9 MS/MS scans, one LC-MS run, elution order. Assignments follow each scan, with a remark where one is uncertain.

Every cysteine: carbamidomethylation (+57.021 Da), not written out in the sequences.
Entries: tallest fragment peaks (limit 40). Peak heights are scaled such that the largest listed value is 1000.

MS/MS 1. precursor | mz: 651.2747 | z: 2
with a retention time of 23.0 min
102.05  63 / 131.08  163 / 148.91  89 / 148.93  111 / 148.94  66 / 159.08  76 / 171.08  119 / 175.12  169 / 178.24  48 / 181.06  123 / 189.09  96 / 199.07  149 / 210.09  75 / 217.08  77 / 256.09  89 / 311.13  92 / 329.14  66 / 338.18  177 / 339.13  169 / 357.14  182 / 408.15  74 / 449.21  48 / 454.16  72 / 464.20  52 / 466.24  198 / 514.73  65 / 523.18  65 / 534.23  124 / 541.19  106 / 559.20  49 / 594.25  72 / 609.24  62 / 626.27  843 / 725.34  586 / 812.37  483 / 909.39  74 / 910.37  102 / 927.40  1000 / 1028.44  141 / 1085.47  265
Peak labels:
mz,ion
927.40,y7
626.27,y4
725.34,y5
812.37,y6
1085.47,y9
466.24,y3
357.14,b4-H2O
338.18,y2
175.12,y1
131.08,GT-CO internal
199.07,b2-H2O
1028.44,y8
534.23,y9-H2O++
910.37,y7-NH3
189.09,a2
256.09,b3-H2O
217.08,b2
159.08,GT internal
909.39,y7-H2O
514.73,y8++
102.05,a1
609.24,y4-NH3
464.20,y7++
559.20,b6-H2O
449.21,y3-NH3
Possible sequences: {"ESGTN[Deamidated]SVCQYR": 0.99}
Theoretical neutral mass: 1300.5354 Da

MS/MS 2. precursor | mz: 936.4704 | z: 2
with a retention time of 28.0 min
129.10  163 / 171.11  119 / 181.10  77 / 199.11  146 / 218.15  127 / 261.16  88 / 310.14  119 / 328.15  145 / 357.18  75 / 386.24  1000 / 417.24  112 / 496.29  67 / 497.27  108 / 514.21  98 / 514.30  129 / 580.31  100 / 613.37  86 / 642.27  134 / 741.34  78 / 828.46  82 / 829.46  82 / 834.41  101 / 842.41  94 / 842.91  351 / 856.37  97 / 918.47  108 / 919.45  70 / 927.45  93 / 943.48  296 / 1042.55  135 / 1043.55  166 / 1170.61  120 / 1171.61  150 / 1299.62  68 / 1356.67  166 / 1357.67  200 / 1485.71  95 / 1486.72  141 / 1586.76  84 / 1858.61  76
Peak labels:
mz,ion
386.24,y4
943.48,y9
129.10,y1-H2O
199.11,PT internal
328.15,PTE internal
1486.72,b14 13C
514.30,y5
218.15,y2
310.14,PTE-H2O internal
171.11,PT-CO internal
497.27,y5-NH3
834.41,y16-NH3++
1485.71,b14
613.37,y6
829.46,y8 13C
828.46,y8
181.10,PT-H2O internal
Possible sequences: {"VSPTEGKQTDNTVQPAAK picked at isotope +1": 0.85, "something else": 0.15}
Theoretical neutral mass: 1869.9432 Da
Protein: Zinc ribbon domain-containing protein (CTM58_03635, A0A2M8TTM9)
Protein's organism: Prevotella intermedia

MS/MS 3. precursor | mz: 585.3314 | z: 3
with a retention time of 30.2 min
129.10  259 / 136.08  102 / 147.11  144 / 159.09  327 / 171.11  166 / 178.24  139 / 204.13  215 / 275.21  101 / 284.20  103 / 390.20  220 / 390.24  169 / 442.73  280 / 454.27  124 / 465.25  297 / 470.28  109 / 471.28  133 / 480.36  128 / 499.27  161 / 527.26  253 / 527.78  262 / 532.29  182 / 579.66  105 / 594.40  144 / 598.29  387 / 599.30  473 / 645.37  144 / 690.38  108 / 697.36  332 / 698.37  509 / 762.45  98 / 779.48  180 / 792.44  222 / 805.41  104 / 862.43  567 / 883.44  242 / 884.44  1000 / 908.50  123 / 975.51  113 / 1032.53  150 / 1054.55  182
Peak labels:
mz,ion
862.43,y8
129.10,y1-H2O
779.48,b7
1032.53,y10
147.11,y1
594.40,b5
480.36,b4
975.51,y9
690.38,y6
579.66,p-NH3+++
805.41,y7
275.21,y2
762.45,b7-NH3
Possible sequences: {"[Delta:H(2)C(2)]-KIVINQGLGDATQDKK": 0.60, "something else": 0.40}

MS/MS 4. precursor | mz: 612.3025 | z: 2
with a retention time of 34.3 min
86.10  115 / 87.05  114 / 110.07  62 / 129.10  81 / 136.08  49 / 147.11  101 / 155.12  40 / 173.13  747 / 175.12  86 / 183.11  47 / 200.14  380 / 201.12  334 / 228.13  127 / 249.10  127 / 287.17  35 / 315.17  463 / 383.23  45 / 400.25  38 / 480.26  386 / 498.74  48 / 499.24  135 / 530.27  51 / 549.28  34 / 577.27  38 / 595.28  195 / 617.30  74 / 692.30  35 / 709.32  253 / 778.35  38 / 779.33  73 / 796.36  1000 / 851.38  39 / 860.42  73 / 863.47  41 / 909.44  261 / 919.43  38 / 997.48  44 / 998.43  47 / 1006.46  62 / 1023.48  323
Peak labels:
mz,ion
796.36,y7
173.13,a2
315.17,b3
480.26,y4
200.14,LN-CO internal
201.12,b2
1023.48,y9
909.44,y8
709.32,y6
595.28,y5
228.13,LN internal
86.10,imm(L/I)
87.05,imm(N)
175.12,y1
779.33,y7-NH3
1006.46,y9-NH3
183.11,b2-H2O
778.35,y7-H2O
577.27,y5-H2O
692.30,y6-NH3
287.17,a3
Possible sequences: {"SLNISNN[Deamidated]GFTR": 0.99}
Theoretical neutral mass: 1222.5942 Da

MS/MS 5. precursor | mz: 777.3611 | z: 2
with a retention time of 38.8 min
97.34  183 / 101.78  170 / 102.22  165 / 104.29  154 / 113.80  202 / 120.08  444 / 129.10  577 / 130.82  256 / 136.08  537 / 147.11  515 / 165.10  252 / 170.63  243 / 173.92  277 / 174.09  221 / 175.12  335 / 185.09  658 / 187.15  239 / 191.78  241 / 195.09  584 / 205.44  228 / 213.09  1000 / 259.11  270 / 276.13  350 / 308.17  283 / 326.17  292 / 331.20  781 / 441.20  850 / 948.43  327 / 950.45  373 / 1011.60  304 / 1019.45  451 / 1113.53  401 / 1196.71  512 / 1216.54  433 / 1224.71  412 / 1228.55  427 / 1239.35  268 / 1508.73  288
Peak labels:
mz,ion
213.09,b2
441.20,b4
185.09,a2
129.10,y1-H2O
136.08,imm(Y)
147.11,y1
1228.55,y10
1113.53,y9
950.45,y8
326.17,b3
Possible sequences: {"[Delta:H(2)C(2)]-ADIDYCQTEALTK": 0.35, "something else": 0.65}

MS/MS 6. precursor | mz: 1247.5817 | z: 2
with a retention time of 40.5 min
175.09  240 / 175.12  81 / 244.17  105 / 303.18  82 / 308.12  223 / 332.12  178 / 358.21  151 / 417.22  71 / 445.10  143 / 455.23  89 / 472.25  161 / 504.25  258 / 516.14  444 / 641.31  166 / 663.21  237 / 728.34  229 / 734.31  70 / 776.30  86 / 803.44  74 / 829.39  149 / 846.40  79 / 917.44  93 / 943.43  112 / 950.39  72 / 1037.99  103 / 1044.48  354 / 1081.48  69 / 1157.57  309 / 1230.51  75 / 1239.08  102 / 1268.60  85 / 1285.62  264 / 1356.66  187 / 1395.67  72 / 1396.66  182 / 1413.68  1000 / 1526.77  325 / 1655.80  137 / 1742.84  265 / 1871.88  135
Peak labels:
mz,ion
1413.68,y13
1044.48,y9
1526.77,y14
1157.57,y10
1742.84,y16
1285.62,y11
504.25,y4
728.34,y6
308.12,b3
1356.66,y12
1396.66,y13-NH3
332.12,W[Oxidation]E internal
641.31,y5
829.39,y7
1655.80,y15
1871.88,y17
943.43,y8
1239.08,p-NH3++
1268.60,y11-NH3
303.18,y2
175.12,y1
950.39,b8-H2O
1395.67,y13-H2O
417.22,y3
734.31,b6-H2O
1081.48,b9
Possible sequences: {"SYGLW[Oxidation]ESEIGAQLTNTSHSNQR": 0.75, "something else": 0.25}

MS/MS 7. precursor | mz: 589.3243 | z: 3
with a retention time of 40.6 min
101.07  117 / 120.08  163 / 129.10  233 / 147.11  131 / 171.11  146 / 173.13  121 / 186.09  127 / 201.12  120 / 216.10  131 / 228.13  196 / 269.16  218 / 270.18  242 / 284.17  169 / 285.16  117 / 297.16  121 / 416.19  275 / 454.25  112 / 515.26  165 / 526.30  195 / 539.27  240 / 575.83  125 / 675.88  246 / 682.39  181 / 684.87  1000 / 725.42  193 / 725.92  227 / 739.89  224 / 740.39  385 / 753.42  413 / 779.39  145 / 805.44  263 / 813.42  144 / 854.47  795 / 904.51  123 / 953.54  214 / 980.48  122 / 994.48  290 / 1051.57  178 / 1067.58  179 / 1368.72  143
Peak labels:
mz,ion
684.87,y12++
854.47,y7
753.42,y6
740.39,y13-NH3++
416.19,PGFN internal
270.18,b3
129.10,y1-H2O
739.89,y13-H2O++
953.54,y8
228.13,VQ internal
526.30,y4
682.39,y5
1067.58,y9
284.17,y2
515.26,PGFNV internal
120.08,imm(F)
171.11,b2
813.42,b8
1368.72,y12
147.11,y1
173.13,VT-CO internal
201.12,VT internal
101.07,imm(Q)
285.16,GVQ internal
Possible sequences: {"LGVQPGFNVTAK[Formyl]LEHK": 0.90}
Theoretical neutral mass: 1764.9523 Da

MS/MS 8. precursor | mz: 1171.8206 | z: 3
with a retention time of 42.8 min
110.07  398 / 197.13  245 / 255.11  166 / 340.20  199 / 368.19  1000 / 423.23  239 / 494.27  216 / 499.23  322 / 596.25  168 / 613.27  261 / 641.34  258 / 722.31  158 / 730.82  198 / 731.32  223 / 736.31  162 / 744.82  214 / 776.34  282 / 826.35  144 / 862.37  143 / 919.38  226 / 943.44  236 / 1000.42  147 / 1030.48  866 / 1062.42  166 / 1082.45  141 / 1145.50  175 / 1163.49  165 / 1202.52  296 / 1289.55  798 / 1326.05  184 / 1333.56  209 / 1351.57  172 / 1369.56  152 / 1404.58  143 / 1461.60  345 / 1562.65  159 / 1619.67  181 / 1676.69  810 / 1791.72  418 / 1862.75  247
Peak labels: none
Possible sequences: no reliable match

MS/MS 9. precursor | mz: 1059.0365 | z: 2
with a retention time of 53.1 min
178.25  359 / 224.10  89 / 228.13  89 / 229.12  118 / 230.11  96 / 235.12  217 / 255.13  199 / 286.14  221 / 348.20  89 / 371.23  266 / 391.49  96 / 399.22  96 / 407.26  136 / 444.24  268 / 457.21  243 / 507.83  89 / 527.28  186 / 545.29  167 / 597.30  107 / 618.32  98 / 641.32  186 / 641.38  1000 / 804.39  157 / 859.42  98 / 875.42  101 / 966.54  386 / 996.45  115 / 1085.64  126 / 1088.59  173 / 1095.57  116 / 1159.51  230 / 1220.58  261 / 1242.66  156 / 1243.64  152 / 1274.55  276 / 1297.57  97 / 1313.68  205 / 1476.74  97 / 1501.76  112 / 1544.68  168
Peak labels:
mz,ion
641.38,y5
966.54,y8
371.23,a4
286.14,b3
235.12,PH internal
1313.68,y11
527.28,b5
641.32,b6
804.39,b7
1242.66,y10
407.26,y3
229.12,b2
1095.57,y9
875.42,b8
1476.74,y12
399.22,b4
348.20,PHL internal
Possible sequences: {"[Delta:H(2)C(2)]-TTGLQNYAFEPIDPHLFK": 0.90}
Theoretical neutral mass: 2116.0629 Da

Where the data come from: Sample origin: Prevotella intermedia ATCC 25611 = DSM 20706. Sample conditions: strain: ATCC 25611. The digestion used trypsin. Note that the instrument was Orbitrap Fusion Lumos.